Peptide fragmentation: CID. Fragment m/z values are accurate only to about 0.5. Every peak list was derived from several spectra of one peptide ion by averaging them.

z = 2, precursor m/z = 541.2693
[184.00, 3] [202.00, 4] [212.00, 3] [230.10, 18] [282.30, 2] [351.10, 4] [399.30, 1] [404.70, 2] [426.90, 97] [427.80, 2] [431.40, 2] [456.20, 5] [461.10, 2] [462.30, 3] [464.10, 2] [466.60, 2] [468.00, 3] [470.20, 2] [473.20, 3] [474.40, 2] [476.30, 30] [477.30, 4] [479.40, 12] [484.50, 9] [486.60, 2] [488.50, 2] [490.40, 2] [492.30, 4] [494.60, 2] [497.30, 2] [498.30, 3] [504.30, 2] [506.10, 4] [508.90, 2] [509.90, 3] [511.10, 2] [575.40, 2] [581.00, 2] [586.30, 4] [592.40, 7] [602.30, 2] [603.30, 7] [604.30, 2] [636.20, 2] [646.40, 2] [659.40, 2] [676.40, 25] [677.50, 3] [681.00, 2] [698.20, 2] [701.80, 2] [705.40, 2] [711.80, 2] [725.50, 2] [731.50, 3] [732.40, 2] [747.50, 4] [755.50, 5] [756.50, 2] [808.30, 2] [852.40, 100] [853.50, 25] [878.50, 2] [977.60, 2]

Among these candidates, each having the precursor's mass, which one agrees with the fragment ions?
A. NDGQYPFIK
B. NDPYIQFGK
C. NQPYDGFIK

B

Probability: 99%
Peak assignments: 202.00 (a2); 212.00 (b2-H2O); 230.10 (b2); 351.10 (y3); 426.90 (y7++); 473.20 (b4-NH3); 479.40 (y4); 484.50 (y8++); 490.40 (b4); 586.30 (b5-NH3); 592.40 (y5); 603.30 (b5); 604.30 (b5 M+1); 731.50 (b6); 732.40 (b6 M+1); 755.50 (y6); 756.50 (y6 M+1); 852.40 (y7); 853.50 (y7 M+1)